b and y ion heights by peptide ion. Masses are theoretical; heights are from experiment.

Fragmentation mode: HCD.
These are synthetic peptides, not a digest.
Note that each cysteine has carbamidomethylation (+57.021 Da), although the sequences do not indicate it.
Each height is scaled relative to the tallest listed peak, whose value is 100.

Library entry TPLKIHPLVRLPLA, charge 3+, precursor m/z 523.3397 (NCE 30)
199.108	12	b(2)
300.192	7	y(3)
312.192	4	b(3)
345.719	8	b(6)++
394.245	4	b(7)++
439.795	100	y(8)++
440.287	52	b(4)
450.787	5	b(8)++
508.324	14	y(9)++
553.371	7	b(5)
564.866	5	y(10)++
569.377	8	y(5)
578.372	3	b(10)++
628.914	29	y(11)++
634.914	3	b(11)++
668.445	38	y(6)
685.456	49	y(12)++
690.430	33	b(6)
733.982	25	y(13)++
739.982	5	b(13)++
781.529	15	y(7)
878.582	44	y(8)
1015.641	5	y(9)
1128.725	3	y(10)

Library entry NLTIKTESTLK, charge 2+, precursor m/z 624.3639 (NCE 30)
147.113	24	y(1)
260.197	12	y(2)
361.245	7	y(3)
403.735	2	y(7)++
448.277	20	y(4)
460.277	4	y(8)++
510.800	6	y(9)++
567.342	29	y(10)++
570.361	10	b(5)
577.319	20	y(5)
671.409	2	b(6)
678.367	100	y(6)
800.451	3	b(7)
806.462	4	y(7)
887.483	6	b(8)
919.546	4	y(8)
988.531	3	b(9)
1101.615	3	b(10)

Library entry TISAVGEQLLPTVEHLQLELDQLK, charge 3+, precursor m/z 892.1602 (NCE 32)
147.113	6	y(1)
215.139	51	b(2)
260.197	7	y(2)
302.171	20	b(3)
373.208	22	b(4)
388.255	11	y(3)
472.277	7	b(5)
503.282	8	y(4)
529.298	2	b(6)
616.366	10	y(5)
618.851	3	y(10)++
658.341	3	b(7)
683.372	2	y(11)++
732.906	5	y(12)++
745.409	9	y(6)
783.430	4	y(13)++
786.399	3	b(8)
788.422	2	b(15)++
831.957	100	y(14)++
858.493	11	y(7)
888.499	33	y(15)++
899.483	4	b(9)
945.041	14	y(16)++
986.552	12	y(8)
1009.070	7	y(17)++
1012.567	1	b(10)
1073.591	5	y(18)++
1099.636	12	y(9)
1102.102	26	y(19)++
1151.636	8	y(20)++
1187.155	2	y(21)++
1230.671	8	y(22)++
1236.695	13	y(10)
1365.737	12	y(11)
1464.806	3	y(12)
1565.853	4	y(13)
1662.906	57	y(14)
1775.990	5	y(15)
1889.074	2	y(16)

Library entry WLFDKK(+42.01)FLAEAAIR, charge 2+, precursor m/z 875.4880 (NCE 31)
175.119	14	y(1)
288.203	3	y(2)
300.171	45	b(2)
359.240	6	y(3)
430.277	23	y(4)
447.239	4	b(3)
504.271	2	b(7)++
559.320	14	y(5)
562.266	7	b(4)
594.859	25	y(10)++
630.357	41	y(6)
652.372	14	y(11)++
690.361	7	b(5)
725.906	57	y(12)++
743.441	41	y(7)
782.448	21	y(13)++
860.466	19	b(6)
890.509	100	y(8)
1007.535	6	b(7)
1060.615	91	y(9)
1120.619	4	b(8)
1188.710	33	y(10)
1191.656	2	b(9)
1303.737	43	y(11)
1320.699	2	b(10)
1450.805	44	y(12)
1563.889	3	y(13)

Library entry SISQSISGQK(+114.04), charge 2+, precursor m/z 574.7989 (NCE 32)
201.123	89	b(2)
261.156	100	y(1)
288.155	15	b(3)
389.214	16	y(2)
416.214	7	b(4)
446.236	44	y(3)
474.741	5	y(8)++
503.246	13	b(5)
533.268	93	y(4)
646.352	29	y(5)
733.384	75	y(6)
861.442	9	y(7)
948.474	90	y(8)

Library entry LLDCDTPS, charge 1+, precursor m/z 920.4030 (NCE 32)
203.103	100	y(2)
227.175	54	b(2)
304.150	34	y(3)
342.202	74	b(3)
502.233	23	b(4)
617.260	40	b(5)
718.308	40	b(6)

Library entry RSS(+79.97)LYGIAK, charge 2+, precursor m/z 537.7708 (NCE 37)
147.113	100	y(1)
218.150	89	y(2)
244.140	17	b(2)
331.234	5	y(3)
388.255	9	y(4)
411.139	5	b(3)
524.223	7	b(4)
551.319	7	y(5)
687.286	13	b(5)
744.308	69	b(6)
857.392	22	b(7)

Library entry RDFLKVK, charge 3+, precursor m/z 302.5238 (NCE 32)
147.113	21	y(1)
246.181	19	y(2)
272.135	100	b(2)
374.276	8	y(3)
419.204	40	b(3)
487.360	4	y(4)
532.288	6	b(4)
660.383	6	b(5)

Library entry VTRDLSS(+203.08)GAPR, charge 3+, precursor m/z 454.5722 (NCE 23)
175.119	9	y(1)
272.172	55	y(2)
336.687	31	b(6)++
343.209	11	y(3)
357.224	10	b(3)
400.230	100	y(4)
472.251	57	b(4)
585.336	50	b(5)
631.820	11	y(10)++
672.367	43	b(6)